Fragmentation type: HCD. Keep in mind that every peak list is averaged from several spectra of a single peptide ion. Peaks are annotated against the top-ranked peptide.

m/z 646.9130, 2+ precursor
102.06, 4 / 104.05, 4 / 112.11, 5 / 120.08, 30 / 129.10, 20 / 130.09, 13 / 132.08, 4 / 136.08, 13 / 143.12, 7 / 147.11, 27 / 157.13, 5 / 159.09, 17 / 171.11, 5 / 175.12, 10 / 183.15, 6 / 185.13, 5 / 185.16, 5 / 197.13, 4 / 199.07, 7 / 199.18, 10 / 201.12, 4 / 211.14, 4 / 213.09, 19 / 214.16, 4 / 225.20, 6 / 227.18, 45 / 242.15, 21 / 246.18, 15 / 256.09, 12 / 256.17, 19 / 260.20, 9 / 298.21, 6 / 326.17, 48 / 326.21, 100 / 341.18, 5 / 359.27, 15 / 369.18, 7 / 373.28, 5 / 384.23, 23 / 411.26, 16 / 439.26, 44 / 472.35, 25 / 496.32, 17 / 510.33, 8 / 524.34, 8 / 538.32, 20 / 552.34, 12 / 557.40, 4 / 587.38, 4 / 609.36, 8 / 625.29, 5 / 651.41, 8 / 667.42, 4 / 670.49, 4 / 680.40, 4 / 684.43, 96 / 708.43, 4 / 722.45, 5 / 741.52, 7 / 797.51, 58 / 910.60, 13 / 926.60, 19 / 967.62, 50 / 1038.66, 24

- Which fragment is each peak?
  * 129.10 = y1-18
* 130.09 = y1-17
* 143.12 = GI-28 internal
* 147.11 = y1
* 157.13 = IA-28 internal
* 171.11 = GI internal
* 183.15 = LP-28 internal
* 185.13 = IA internal
* 211.14 = LP internal
* 213.09 = PD internal
* 227.18 = a2
* 242.15 = IAG internal
* 246.18 = y2
* 298.21 = a3
* 326.17 = LPD internal
* 326.21 = b3
* 359.27 = y3
* 439.26 = ILPD internal
* 472.35 = y4
* 496.32 = b5
* 538.32 = PDLLV internal
* 587.38 = y5
* 684.43 = y6
* 797.51 = y7
* 910.60 = y8
* 967.62 = y9
* 1038.66 = y10

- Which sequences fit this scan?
  (+27.99)-LIAGILPDLLVK (prob. 99%)

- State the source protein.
  Bifunctional protein HldE (hldE, P76658), residues 420 to 431.

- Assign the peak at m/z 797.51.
  That peak, m/z 797.51, is y7: the last 7 residues (LPDLLVK), charge 1+.